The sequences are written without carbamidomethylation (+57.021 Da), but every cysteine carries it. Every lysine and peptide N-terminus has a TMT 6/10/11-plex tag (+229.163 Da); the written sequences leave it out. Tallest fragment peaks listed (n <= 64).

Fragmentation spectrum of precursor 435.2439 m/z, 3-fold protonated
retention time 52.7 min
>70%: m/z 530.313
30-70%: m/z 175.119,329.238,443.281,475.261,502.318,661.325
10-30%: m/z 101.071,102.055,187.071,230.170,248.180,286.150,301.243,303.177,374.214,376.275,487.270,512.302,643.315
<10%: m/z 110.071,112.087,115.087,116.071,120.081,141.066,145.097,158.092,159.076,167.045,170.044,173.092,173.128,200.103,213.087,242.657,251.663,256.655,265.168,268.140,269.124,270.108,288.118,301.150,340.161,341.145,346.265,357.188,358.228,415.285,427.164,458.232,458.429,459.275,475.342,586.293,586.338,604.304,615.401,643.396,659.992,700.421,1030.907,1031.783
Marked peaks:
175.119  y(1)
303.177  y(2)
374.214  y(3)
475.261  y(4)
604.304  y(5)
661.325  y(6)
329.238  b(1)
443.281  b(2)
530.313  b(3)
643.396  b(4)
700.421  b(5)
158.092  y(1)-NH3
286.150  y(2)-NH3
357.188  y(3)-NH3
458.232  y(4)-NH3
586.293  y(5)-H2O
643.315  y(6)-H2O
512.302  b(3)-H2O
301.243  a(1)
415.285  a(2)
502.318  a(3)
615.401  a(4)
145.097  int. TA-CO
159.076  int. GE-CO
173.092  int. TA
187.071  int. GE
200.103  int. AQ
270.108  int. GET-H2O
288.118  int. GET
301.150  int. TAQ
101.071  Imm-Q
102.055  Imm-E
112.087  Imm-R-NH3
230.170  cleaved tag
Call: VNSLGETAQR
P(correct): 99%
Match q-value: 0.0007
From protein: Spectrin alpha chain, non-erythrocytic 1 (Sptan1, P16546)
Residues: 1289-1298
Neutral mass: 1302.710 Da

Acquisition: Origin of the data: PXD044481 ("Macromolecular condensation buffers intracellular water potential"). Sample organism: Mus musculus. Recorded for this sample: material: primary lung fibroblasts; tmt channels: control, hypoosmotic, hyperosmotic, low temperature, high temperature (duplicates) mixed in one run. Proteolysis was carried out with trypsin. Instrument and fragmentation method: Q Exactive, HCD.